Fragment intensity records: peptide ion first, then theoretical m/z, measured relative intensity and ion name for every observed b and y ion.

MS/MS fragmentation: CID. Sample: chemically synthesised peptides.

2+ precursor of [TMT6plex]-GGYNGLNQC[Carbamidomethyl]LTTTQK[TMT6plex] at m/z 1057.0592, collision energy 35
344.213 8 b2
376.276 45 y1
504.334 34 y2
507.276 21 b3
604.829 6 y8(2+)
605.382 39 y3
621.319 68 b4
661.850 4 y9(2+)
678.341 50 b5
706.430 60 y4
791.425 59 b6
803.925 2 y12(2+)
807.477 100 y5
885.456 1 y13(2+)
905.468 74 b7
913.967 2 y14(2+)
920.561 44 y6
1033.526 61 b8
1080.592 60 y7
1193.557 51 b9
1208.651 47 y8
1306.641 54 b10
1322.694 64 y9
1407.689 43 b11
1435.778 9 y10
1492.799 39 y11
1508.736 18 b12
1606.842 22 y12
1609.784 18 b13
1737.843 24 b14
1769.905 2 y13
1826.927 7 y14

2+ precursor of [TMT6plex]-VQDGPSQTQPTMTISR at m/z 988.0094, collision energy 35
329.239 8 b1
375.235 1 y3
457.297 9 b2
476.283 3 y4
572.324 89 b3
607.323 3 y5
625.314 2 y11(2+)
629.346 5 b4
708.371 2 y6
726.398 1 b5
805.424 28 y7
813.430 3 b6
823.894 1 y15(2+)
933.482 7 y8
941.489 8 b7
1034.530 8 y9
1042.537 6 b8
1162.589 3 y10
1170.595 23 b9
1249.620 3 y11
1346.673 7 y12
1368.696 3 b11
1403.695 100 y13
1499.736 3 b12
1518.722 6 y14
1600.784 2 b13
1646.780 7 y15
1713.868 1 b14
1800.900 3 b15

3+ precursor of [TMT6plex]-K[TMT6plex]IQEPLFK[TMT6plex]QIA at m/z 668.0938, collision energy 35
294.218 5 b1(2+)
350.760 7 b2(2+)
414.789 34 b3(2+)
479.310 100 b4(2+)
523.334 8 y7(2+)
527.837 15 b5(2+)
584.379 30 b6(2+)
587.428 7 b1
651.885 3 y9(2+)
657.913 14 b7(2+)
688.456 12 y4
700.512 8 b2
828.571 7 b3
835.524 18 y5
836.542 19 b8(2+)
900.571 5 b9(2+)
948.608 4 y6
957.613 18 b4
1045.661 45 y7
1167.750 3 b6
1174.703 7 y8
1302.762 3 y9

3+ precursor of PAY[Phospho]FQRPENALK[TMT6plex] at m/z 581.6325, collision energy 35
376.276 19 y1
402.245 1 y5(2+)
412.127 8 b3
422.181 6 b6(2+)
450.771 6 y6(2+)
470.707 3 b7(2+)
489.360 10 y2
528.822 20 y7(2+)
535.229 10 b8(2+)
559.195 9 b4
560.397 100 y3
592.250 9 b9(2+)
592.851 3 y8(2+)
627.769 8 b10(2+)
666.385 19 y9(2+)
674.440 7 y4
684.311 5 b11(2+)
687.254 4 b5
787.900 63 y10(2+)
803.482 1 y5
823.419 24 y11(2+)
843.355 5 b6
900.535 8 y6

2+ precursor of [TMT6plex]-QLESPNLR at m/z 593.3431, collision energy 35
175.119 7 y1
288.203 4 y2
358.229 56 b1
402.246 2 y3
471.313 32 b2
499.299 15 y4
586.331 57 y5
600.355 100 b3
687.387 62 b4
715.373 27 y6
784.440 1 b5
828.457 53 y7
898.483 40 b6
1011.567 25 b7

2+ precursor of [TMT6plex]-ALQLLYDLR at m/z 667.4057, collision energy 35
288.203 78 y2
301.207 4 b1
414.291 4 b2
542.350 7 b3
566.293 1 y4
655.434 8 b4
679.377 2 y5
768.518 11 b5
792.461 2 y6
920.520 3 y7
931.581 5 b6
1033.604 4 y8
1046.608 100 b7
1159.692 3 b8

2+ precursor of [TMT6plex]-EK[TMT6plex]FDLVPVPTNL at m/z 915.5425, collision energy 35
347.193 1 y3
444.245 40 y4
543.314 1 y5
595.863 25 b6(2+)
640.366 15 y6
644.389 28 b7(2+)
693.924 100 b8(2+)
742.450 3 b9(2+)
792.974 7 b10(2+)
849.995 50 b11(2+)
852.519 2 y8
978.566 4 b4
1091.650 3 b5
1190.719 56 b6
1287.771 2 b7
1386.840 72 b8

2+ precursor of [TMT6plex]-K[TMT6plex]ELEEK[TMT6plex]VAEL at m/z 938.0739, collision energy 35
587.428 8 b1
716.471 11 b2
722.953 39 b6(2+)
772.487 45 b7(2+)
788.508 10 y5
808.005 39 b8(2+)
829.555 5 b3
872.527 100 b9(2+)
917.551 10 y6
958.597 12 b4
1046.593 4 y7
1087.640 12 b5
1159.677 7 y8
1288.720 7 y9